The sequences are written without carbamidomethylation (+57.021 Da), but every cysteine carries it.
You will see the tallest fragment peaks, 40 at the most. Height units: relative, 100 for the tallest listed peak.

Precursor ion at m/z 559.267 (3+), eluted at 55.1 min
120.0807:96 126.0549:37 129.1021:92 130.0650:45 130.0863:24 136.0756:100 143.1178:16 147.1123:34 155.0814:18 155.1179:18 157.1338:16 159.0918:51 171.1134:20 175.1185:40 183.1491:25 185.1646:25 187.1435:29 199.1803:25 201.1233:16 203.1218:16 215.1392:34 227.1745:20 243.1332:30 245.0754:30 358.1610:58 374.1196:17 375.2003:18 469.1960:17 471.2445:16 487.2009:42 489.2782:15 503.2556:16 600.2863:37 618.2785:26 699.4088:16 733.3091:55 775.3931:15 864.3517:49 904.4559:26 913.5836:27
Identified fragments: y(1)-H2O 129.1021 | y(1)-NH3 130.0863 | y(1) 147.1123 | a(2) 215.1392 | b(2) 243.1332 | b(3) 358.1610 | int EDE 374.1196 | y(3) 375.2003 | b(4)-H2O 469.1960 | int DEIL 471.2445 | b(4) 487.2009 | y(4) 503.2556 | b(5) 600.2863 | y(5) 618.2785 | y(6) 733.3091 | y(7) 864.3517
Matches:
1) LEDEILVMDDQNNK 99%
Chemical formula: C69H114N18O28S | Calculated mass: 1674.7771 Da | Intensity explained: 43% | Bonds covered: 10 of 13 | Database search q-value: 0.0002 | From protein: Myosin-11 (MYH11, P35749)

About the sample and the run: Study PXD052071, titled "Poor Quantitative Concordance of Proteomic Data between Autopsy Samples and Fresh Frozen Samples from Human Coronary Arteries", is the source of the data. The sample material stems from Homo sapiens. Sample conditions: material: left anterior descending coronary artery, proximal segment. Cleaved with trypsin. Instrument: Q Exactive HF; fragmentation: HCD.